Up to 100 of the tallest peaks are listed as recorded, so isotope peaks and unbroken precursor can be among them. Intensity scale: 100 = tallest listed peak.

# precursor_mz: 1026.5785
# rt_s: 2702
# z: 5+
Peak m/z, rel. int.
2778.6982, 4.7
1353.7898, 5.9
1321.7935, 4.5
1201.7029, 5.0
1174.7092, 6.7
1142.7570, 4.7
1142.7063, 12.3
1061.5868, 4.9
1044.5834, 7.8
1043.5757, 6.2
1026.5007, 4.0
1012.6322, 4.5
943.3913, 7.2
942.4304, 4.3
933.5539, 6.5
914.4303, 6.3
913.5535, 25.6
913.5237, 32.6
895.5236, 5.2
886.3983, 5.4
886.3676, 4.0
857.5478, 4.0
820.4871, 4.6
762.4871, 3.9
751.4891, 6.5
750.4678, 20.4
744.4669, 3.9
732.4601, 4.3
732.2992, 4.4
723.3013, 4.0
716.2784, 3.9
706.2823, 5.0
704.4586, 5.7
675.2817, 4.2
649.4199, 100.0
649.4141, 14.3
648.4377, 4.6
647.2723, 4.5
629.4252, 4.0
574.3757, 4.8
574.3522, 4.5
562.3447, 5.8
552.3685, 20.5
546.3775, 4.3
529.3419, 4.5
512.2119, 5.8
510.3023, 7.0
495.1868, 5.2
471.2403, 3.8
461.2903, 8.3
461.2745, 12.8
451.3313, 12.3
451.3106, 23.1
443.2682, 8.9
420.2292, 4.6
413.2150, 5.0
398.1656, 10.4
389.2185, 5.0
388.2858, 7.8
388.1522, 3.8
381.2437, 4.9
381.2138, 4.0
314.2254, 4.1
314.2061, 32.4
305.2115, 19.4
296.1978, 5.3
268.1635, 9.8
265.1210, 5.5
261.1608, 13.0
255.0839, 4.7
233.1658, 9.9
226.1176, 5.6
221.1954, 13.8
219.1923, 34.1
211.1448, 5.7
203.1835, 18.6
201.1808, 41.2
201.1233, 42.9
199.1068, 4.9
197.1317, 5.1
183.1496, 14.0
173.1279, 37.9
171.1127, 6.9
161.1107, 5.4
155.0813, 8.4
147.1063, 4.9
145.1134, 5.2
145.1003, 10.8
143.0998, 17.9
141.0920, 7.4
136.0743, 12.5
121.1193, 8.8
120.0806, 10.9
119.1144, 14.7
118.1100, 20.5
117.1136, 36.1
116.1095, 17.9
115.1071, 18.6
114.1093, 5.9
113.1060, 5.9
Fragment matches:
reporter ion: 113.1060
reporter ion: 114.1093
reporter ion: 115.1071
reporter ion: 116.1095
reporter ion: 117.1136
reporter ion: 118.1100
reporter ion: 119.1144
reporter ion: 121.1193
imm(Y): 136.0743
a2+: 173.1279
b2+: 201.1233
int. PVA: 268.1635
b3-H2O+: 296.1978
whole tag: 305.2115
b3+: 314.2061
int. FLQ: 389.2185
int. PQGD: 398.1656
b4-H2O+: 443.2682
y1+: 451.3106
b4+: 461.2745
int. PQGDN: 512.2119
y2+: 552.3685
b5+: 574.3522
int. K(itraq8)PV: 629.4252
y3+: 649.4199
int. GTLK(itraq8): 704.4586
y4-H2O+: 732.4601
y4+: 750.4678
y5-H2O+: 895.5236
y5+: 913.5237
Putative peptide: TVLFLQNDGTLK(itraq8)PVAIELSK(itraq8)PNPQGDNYGPISTVYTPTK(itraq8), probability 60%
Precursor neutral mass: 5127.856 Da

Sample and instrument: Derived from Arachis hypogaea. Enzyme used for proteolysis: trypsin. The spectra were recorded on TripleTOF 5600.